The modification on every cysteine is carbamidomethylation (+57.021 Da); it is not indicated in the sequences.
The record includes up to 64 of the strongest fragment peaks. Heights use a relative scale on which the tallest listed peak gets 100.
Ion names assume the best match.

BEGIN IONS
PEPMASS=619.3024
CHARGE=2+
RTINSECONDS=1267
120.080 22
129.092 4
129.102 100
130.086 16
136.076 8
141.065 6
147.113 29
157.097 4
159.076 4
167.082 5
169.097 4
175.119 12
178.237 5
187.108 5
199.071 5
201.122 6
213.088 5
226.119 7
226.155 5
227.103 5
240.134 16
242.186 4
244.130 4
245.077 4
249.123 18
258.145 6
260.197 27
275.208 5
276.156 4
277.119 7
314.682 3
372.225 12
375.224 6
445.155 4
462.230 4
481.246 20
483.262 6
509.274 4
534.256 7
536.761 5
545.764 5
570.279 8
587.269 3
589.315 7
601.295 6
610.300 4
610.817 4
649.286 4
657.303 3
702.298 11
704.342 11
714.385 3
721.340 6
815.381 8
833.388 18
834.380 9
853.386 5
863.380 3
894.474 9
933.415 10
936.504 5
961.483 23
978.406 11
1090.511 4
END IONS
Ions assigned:
- 147.113: y(1)
- 260.197: y(2)
- 375.224: y(3)
- 589.315: y(5)
- 704.342: y(6)
- 833.388: y(7)
- 961.483: y(8)
- 481.246: y(8)++
- 545.764: y(9)++
- 277.119: b(2)
- 534.256: b(4)
- 649.286: b(5)
- 863.380: b(7)
- 978.406: b(8)
- 129.102: y(1)-H2O
- 130.086: y(1)-NH3
- 242.186: y(2)-H2O
- 815.381: y(7)-H2O
- 536.761: y(9)-H2O++
- 249.123: a(2)
- 610.300: p-H2O++
- 240.134: int(EK-H2O)
- 245.077: int(ED)
- 258.145: int(EK)
- 445.155: int(DVDD)
- 120.080: immonium F
Sequences that fit:
#1 FEKEDVDDIK: 99%
Modifications: none | Monoisotopic mass: 1236.5874 Da | Precursor mass error: +2.3 ppm | Share of listed intensity explained: 64% | Bond coverage: 8 of 9 | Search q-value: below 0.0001 | Source protein: Synaptosomal-associated protein 47 (Snap47, Q8R570) | Observed mass: 1236.590 Da | Order taken from the database: V6-D7

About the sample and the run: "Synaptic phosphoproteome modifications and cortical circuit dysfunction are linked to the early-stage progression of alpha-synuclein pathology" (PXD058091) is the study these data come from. The sample under study is from Mus musculus. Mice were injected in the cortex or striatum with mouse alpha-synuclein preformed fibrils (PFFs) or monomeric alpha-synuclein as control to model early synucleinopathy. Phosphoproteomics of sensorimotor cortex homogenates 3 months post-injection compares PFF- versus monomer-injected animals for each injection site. The peptides result from digestion with trypsin. How were the spectra acquired? On Orbitrap Fusion Lumos, using HCD.